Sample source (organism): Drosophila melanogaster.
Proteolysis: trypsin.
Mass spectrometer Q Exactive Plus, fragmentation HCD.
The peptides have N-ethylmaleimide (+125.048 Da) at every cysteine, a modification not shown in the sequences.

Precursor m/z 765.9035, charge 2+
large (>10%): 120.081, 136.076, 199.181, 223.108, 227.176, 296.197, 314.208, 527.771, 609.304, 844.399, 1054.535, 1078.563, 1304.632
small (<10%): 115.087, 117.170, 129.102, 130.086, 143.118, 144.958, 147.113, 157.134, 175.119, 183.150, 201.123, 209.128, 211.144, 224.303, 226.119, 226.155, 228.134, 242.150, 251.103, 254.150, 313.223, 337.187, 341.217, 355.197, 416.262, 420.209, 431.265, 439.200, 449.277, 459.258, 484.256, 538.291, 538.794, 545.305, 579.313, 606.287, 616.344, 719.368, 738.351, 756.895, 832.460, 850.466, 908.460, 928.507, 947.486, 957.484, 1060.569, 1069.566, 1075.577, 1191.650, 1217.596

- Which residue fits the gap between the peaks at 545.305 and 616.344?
  Measured gap 71.039 versus residue mass 71.037: a match to alanine (A).

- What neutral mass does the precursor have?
  Neutral mass = 2 × (m/z − 1.00728) = 1529.792 Da.

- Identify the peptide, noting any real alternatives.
  LLSYPLCAEAAVR
Reliability: 0.99

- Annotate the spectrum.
  175.119: y1, 416.262: y4, 545.305: y5, 616.344: y6, 844.399: y7, 957.484: y8, 1054.535: y9, 527.771: y9(2+), 1217.596: y10, 609.304: y10(2+), 1304.632: y11, 227.176: b2, 314.208: b3, 296.197: b3-H2O, 459.258: b4-H2O, 199.181: a2, 756.895: p-H2O(2+), 183.150: internal-PL-CO, 201.123: internal-LS, 211.144: internal-PL, 223.108: internal-SY-CO, 242.150: internal-AAV, 251.103: internal-SY, 439.200: internal-PLC, 136.076: immonium Y

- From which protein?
  E3 ubiquitin-protein ligase listerin (Ltn1, Q9VW09), residues 702 to 714.